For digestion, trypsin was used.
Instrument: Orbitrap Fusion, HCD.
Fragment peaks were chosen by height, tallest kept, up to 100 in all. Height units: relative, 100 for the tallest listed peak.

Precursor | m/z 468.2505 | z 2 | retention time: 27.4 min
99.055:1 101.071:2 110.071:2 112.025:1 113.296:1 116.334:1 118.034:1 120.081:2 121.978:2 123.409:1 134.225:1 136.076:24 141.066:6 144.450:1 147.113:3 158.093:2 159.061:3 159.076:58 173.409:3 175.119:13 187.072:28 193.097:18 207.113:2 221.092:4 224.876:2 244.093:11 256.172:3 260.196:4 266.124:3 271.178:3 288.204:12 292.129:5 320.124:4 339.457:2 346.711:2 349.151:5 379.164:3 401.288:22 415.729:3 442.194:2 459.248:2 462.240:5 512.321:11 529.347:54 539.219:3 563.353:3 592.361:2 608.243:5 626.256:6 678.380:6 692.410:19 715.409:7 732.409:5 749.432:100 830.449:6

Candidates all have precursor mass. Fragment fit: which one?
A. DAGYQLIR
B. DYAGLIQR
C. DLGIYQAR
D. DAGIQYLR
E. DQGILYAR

A

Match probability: 99%
Fragment matches: imm Q at 101.071 | imm Y at 136.076 | y1-17 at 158.093 | a2 at 159.076 | y1 at 175.119 | b2 at 187.072 | internal GY-28 at 193.097 | internal GY at 221.092 | b3 at 244.093 | y2-17 at 271.178 | y2 at 288.204 | internal YQ at 292.129 | y5^2 at 346.711 | internal GYQ at 349.151 | y3 at 401.288 | prec-18^2 at 459.248 | y4-17 at 512.321 | y4 at 529.347 | y5 at 692.410 | y6-17 at 732.409 | y6 at 749.432